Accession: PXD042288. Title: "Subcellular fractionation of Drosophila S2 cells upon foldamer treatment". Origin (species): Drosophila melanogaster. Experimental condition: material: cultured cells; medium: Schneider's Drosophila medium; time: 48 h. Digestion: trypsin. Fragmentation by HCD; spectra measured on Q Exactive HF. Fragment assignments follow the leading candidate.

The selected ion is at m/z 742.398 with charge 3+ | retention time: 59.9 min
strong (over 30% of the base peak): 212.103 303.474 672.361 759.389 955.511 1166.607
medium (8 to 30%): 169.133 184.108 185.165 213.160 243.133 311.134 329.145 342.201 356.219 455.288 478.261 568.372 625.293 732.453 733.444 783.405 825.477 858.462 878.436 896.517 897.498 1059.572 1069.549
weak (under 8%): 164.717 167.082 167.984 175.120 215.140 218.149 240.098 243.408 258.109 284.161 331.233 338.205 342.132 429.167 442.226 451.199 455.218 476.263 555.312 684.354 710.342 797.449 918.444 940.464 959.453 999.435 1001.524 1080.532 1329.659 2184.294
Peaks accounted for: 184.11 = internal-PN-CO | 185.17 = a2 | 212.10 = internal-PN | 213.16 = b2 | 215.14 = internal-LE-CO | 218.15 = y2 | 240.10 = internal-EQ-H2O | 243.13 = internal-LE | 258.11 = internal-EQ | 284.16 = internal-PVS | 311.13 = internal-EQA-H2O | 329.15 = internal-EQA | 331.23 = y3 | 342.13 = internal-PED | 342.20 = b3 | 356.22 = internal-LEL | 455.22 = internal-PEDL | 455.29 = b4 | 478.26 = y9++ | 568.37 = b5 | 672.36 = y6 | 759.39 = y7 | 825.48 = b7 | 858.46 = y8 | 896.52 = b8 | 955.51 = y9 | 1059.57 = b9 | 1069.55 = y10 | 1166.61 = y11 | 1329.66 = y12
Peptide: VLELIEQAYPNPVSPEDLAK
Confidence in the match: 99%
Not ruled out: none close
Molecular formula: C101H161N23O33 | Theoretical neutral mass: 2224.1627 Da | Explained intensity: 72% | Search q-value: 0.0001 | Protein's organism: Drosophila melanogaster | Measured neutral mass: 2224.172 Da